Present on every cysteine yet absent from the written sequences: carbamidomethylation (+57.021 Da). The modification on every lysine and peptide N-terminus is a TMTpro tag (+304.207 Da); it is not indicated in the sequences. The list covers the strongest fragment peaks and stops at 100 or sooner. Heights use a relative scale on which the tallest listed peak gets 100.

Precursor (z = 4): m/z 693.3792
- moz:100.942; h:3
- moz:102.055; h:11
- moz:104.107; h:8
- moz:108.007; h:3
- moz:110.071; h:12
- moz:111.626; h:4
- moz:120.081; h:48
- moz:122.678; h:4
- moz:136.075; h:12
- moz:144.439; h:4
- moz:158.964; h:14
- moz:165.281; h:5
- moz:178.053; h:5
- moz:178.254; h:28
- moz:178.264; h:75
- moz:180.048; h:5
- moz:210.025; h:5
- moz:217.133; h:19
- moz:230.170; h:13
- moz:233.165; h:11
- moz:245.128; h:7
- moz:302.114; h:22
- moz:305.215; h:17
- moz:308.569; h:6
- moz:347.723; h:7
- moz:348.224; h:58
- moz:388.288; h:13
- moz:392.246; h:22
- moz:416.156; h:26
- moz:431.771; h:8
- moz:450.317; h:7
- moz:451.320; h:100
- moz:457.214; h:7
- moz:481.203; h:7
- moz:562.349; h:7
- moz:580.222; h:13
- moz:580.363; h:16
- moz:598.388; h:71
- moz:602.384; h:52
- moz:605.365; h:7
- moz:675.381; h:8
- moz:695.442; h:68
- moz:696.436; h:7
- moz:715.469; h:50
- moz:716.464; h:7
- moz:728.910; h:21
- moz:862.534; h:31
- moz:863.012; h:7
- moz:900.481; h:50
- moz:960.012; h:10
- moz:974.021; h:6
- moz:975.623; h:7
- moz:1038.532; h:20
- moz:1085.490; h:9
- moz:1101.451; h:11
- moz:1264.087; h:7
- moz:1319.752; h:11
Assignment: SPIIFIGTGEHIDDFEPFK
Conf.: 0.99
Molecular formula: C118[13C]14H198N24[15N]4O36; Calculated monoisotopic mass: 2769.4875 Da; Precursor error: +0.1 ppm; Cleavages seen: 12 of 18; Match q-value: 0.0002
Annotated peaks: 102.06 is immonium E | 110.07 is immonium H | 120.08 is immonium F | 217.13 is internal PF-CO | 245.13 is internal PF | 305.22 is intact tag | 348.22 is y3++ | 392.25 is b1 | 451.32 is y1 | 481.20 is internal HIDD | 598.39 is y2 | 602.38 is b3 | 695.44 is y3 | 715.47 is b4 | 728.91 is b11++ | 862.53 is b5 | 900.48 is b14++ | 974.02 is b15++ | 975.62 is b6 | 1038.53 is b16++ | 1319.75 is b10

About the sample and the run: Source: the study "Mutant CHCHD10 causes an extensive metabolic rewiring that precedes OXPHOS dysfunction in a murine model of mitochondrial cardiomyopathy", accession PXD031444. Derived from Mus musculus. Sample conditions: material: heart. Digestion: trypsin. How were the spectra acquired? On Orbitrap Fusion Lumos, using HCD.